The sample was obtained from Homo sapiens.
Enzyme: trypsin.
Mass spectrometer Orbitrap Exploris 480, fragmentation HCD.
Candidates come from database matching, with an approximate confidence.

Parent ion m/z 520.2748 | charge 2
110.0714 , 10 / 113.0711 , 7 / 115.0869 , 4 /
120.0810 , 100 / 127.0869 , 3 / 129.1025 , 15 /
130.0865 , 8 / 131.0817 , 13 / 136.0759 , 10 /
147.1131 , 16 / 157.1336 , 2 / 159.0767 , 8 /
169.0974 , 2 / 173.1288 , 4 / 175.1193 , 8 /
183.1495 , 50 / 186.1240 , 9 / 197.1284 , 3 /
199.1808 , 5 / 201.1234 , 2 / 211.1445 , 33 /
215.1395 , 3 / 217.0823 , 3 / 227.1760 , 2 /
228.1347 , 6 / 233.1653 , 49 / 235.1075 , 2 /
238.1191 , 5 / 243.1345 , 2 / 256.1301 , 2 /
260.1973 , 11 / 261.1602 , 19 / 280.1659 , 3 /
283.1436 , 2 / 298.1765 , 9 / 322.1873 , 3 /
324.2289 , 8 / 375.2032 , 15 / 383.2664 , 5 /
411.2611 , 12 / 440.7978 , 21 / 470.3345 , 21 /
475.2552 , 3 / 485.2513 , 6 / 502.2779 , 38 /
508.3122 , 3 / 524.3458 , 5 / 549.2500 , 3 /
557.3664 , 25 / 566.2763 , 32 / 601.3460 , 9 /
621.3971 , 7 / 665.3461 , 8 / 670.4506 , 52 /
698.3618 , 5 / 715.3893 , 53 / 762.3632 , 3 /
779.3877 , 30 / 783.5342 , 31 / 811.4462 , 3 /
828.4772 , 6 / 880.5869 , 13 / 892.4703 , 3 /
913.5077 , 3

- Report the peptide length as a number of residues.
  Peptide length = 8 residues.

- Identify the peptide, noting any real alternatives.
  1. FLNVPM(+15.99)FR: almost certain

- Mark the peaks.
  175.1193 y1; 322.1873 y2; 566.2763 y4; 665.3461 y5; 779.3877 y6; 892.4703 y7; 261.1602 b2; 375.2032 b3; 502.2779 y4-CH4SO; 549.2500 y4-NH3; 601.3460 y5-CH4SO; 715.3893 y6-CH4SO; 762.3632 y6-NH3; 828.4772 y7-CH4SO; 233.1653 a2; 120.0810 immonium F

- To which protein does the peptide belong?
  Exportin-1 (XPO1, O14980), residues 254 to 261.

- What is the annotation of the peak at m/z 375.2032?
  The ion b3 accounts for m/z 375.2032: the first 3 residues (FLN), charge 1+.